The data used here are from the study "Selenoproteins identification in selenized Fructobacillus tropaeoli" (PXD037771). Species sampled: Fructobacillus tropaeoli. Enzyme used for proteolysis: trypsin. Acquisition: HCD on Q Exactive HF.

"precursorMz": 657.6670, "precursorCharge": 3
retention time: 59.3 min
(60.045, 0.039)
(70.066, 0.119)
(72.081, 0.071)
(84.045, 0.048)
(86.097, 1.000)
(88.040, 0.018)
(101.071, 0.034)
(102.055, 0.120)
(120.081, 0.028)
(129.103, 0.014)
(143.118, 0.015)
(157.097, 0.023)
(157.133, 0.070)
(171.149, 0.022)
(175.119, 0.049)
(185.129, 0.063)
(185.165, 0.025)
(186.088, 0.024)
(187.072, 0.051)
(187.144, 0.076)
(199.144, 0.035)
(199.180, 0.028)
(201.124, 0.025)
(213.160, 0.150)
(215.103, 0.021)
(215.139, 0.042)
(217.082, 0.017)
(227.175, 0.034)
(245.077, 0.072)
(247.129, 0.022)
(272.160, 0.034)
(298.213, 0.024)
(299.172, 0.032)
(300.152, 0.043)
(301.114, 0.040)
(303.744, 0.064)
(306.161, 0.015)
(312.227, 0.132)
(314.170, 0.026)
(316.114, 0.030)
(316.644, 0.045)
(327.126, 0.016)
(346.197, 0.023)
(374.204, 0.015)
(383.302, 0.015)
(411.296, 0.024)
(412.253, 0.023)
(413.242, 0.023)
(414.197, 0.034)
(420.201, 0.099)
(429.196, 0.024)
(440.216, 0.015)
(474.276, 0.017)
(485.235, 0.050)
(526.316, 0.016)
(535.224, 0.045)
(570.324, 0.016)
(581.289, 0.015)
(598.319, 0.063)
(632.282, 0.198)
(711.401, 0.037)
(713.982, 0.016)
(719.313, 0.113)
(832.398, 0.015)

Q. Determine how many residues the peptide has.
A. A total of 18 residues.

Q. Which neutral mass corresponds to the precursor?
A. Taking the proton mass 1.00728 off the m/z and then multiplying by 3 gives 1969.979 Da.

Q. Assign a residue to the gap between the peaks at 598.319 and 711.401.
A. Subtraction gives 113.082, which matches the residue mass of leucine or isoleucine (L/I) (113.084).

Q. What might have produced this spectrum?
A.
#1 LADGQIILADELSPDNMR	very strong

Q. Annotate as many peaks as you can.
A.
mz,ion
60.045,imm S
70.066,imm P
84.045,imm E-H2O
86.097,imm L/I
88.040,imm D
101.071,imm Q
102.055,imm E
157.133,a2
175.119,y1
185.129,b2
186.088,GQ internal
187.072,AD internal
199.180,II-CO internal
201.124,LS internal
217.082,DE-CO internal
227.175,II internal
245.077,DE internal
272.160,a3
298.213,ILA internal
299.172,GQI internal
300.152,b3
301.114,DGQ internal
306.161,y2
316.114,ADE internal
316.644,y5²⁺
411.296,IILA internal
412.253,GQII internal
413.242,ILAD internal
414.197,DGQI internal
420.201,y3
429.196,LADE internal
485.235,b5
535.224,y4
570.324,a6
581.289,b6-NH3
598.319,b6
632.282,y5
711.401,b7
719.313,y6
832.398,y7

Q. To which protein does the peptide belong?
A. Phosphoribosylaminoimidazole-succinocarboxamide synthase (purC, A0A3F3H524), residues 195 to 212.

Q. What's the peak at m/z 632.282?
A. m/z 632.282, ion y5, the last 5 residues (PDNMR), charge 1+.